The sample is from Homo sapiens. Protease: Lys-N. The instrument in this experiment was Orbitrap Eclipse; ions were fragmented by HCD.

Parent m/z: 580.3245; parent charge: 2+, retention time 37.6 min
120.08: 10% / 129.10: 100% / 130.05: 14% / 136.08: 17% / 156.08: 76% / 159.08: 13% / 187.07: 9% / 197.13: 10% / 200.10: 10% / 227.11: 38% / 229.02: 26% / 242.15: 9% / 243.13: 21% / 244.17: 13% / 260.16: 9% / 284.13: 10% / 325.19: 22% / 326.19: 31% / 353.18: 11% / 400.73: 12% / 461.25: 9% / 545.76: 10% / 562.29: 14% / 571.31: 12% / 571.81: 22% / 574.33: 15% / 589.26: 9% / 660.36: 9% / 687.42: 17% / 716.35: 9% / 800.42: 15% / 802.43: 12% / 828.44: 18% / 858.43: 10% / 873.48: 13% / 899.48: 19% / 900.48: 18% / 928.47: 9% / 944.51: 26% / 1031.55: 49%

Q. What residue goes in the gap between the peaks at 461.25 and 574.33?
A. A residue mass of 113.08, that of leucine or isoleucine (L/I), matches the observed gap of 113.08.

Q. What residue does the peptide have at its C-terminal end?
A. Arginine, R.

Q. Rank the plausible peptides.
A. KSAADLISQAR, 99%

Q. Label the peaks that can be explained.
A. 1031.55 -> y10, 944.51 -> y9, 571.81 -> precursor-NH3^2, 687.42 -> y6, 574.33 -> y5, 873.48 -> y8, 571.31 -> precursor-H2O^2, 802.43 -> y7, 461.25 -> y4

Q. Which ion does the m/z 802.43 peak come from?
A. That peak, m/z 802.43, is y7: the last 7 residues (DLISQAR), charge 1+.